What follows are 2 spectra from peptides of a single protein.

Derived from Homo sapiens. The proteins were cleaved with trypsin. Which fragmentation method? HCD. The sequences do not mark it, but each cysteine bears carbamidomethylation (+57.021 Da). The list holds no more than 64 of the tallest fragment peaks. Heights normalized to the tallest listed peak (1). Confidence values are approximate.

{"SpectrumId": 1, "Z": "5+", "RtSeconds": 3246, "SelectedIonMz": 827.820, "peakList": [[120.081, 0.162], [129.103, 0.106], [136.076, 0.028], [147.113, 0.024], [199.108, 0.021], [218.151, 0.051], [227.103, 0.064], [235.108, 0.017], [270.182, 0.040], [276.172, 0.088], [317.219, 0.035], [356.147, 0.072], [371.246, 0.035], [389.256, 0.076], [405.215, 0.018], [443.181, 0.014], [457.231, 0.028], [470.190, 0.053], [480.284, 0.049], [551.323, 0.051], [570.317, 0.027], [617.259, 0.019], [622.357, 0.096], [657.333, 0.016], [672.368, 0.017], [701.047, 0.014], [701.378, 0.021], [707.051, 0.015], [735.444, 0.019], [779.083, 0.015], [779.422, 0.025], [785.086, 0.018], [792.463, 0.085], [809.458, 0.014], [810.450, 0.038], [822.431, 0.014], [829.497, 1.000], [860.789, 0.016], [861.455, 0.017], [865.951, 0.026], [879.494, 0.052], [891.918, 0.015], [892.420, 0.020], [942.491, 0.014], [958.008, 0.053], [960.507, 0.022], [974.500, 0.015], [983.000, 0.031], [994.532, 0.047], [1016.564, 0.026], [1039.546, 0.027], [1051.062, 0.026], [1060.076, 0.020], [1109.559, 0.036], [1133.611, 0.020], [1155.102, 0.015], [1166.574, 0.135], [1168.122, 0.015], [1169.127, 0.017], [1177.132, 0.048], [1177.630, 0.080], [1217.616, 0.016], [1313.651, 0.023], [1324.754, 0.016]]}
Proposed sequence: FKLPPQLRMKNFETSTLSFSPEENFGDDSGLAAYVAK
Estimated probability: 99%
Lower-ranked matches: none found
Marked peaks: y1 at 147.11 | y2 at 218.15 | y3 at 317.22 | y4 at 480.28 | y5 at 551.32 | y6 at 622.36 | y7 at 735.44 | y8 at 792.46 | y9 at 879.49 | y10 at 994.53 | y11 at 1109.56 | y12 at 1166.57 | y13 at 1313.65 | y13++ at 657.33 | y17++ at 891.92 | b2 at 276.17 | b3 at 389.26 | b17++ at 1016.56 | b18++ at 1060.08 | b18+++ at 707.05 | b19++ at 1133.61 | b20++ at 1177.13 | b20+++ at 785.09 | y1-H2O at 129.10 | b3-H2O at 371.25 | b18-H2O++ at 1051.06 | b20-H2O++ at 1168.12 | int(PEE) at 356.15 | int(AAYV) at 405.22 | int(SPEE) at 443.18 | int(PEEN) at 470.19 | int(PEENF) at 617.26 | immonium F at 120.08 | immonium Y at 136.08 | y17++ iso1 at 892.42 | b20++ iso1 at 1177.63

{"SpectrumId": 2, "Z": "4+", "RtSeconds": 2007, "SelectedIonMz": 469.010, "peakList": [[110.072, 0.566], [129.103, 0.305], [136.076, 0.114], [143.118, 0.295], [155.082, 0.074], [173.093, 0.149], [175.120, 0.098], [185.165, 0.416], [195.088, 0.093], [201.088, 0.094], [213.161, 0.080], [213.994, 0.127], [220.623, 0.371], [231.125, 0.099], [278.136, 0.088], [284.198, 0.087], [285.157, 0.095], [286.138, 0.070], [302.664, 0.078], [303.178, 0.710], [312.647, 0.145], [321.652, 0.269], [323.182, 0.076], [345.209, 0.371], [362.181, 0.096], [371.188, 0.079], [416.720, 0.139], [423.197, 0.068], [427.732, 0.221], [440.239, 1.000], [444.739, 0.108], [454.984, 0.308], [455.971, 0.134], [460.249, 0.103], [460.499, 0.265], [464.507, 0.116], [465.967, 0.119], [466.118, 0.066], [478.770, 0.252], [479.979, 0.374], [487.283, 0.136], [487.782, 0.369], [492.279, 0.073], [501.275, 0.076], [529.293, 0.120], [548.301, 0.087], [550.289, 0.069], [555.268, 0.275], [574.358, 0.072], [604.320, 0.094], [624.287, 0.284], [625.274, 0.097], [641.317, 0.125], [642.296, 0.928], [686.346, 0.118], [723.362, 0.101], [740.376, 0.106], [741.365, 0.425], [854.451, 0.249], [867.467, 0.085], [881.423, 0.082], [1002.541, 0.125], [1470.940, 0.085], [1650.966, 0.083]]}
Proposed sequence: EAVKHGLNGILVSN[+0.9840]HGAR
Estimated probability: 99%
Lower-ranked matches: none found
Marked peaks: y1 at 175.12 | y3 at 303.18 | y4 at 440.24 | y4++ at 220.62 | y5 at 555.27 | y5++ at 278.14 | y6 at 642.30 | y6++ at 321.65 | y7 at 741.37 | y7++ at 371.19 | y8 at 854.45 | y8++ at 427.73 | y9+++ at 323.18 | b2 at 201.09 | y6-H2O at 624.29 | y6-NH3 at 625.27 | y6-H2O++ at 312.65 | y7-H2O at 723.36 | y7-H2O++ at 362.18 | b6-H2O at 604.32 | b6-H2O++ at 302.66 | b8-NH3++ at 416.72 | b9-H2O++ at 444.74 | b10-NH3 at 1002.54 | b10-H2O++ at 501.28 | a2 at 173.09 | precursor-H2O++++ at 464.51 | int(LV-CO) at 185.17 | int(HG) at 195.09 | int(LV) at 213.16 | int(GIL) at 284.20 | int(GLN) at 285.16 | immonium H at 110.07

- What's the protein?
  2-Hydroxyacid oxidase 1 (HAO1, Q9UJM8).

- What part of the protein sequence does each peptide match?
  FKLPPQLRMKNFETSTLSFSPEENFGDDSGLAAYVAK (175-211), EAVKHGLNGILVSNHGAR (246-263).

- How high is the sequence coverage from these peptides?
  55 of 370 amino acid residues (15%).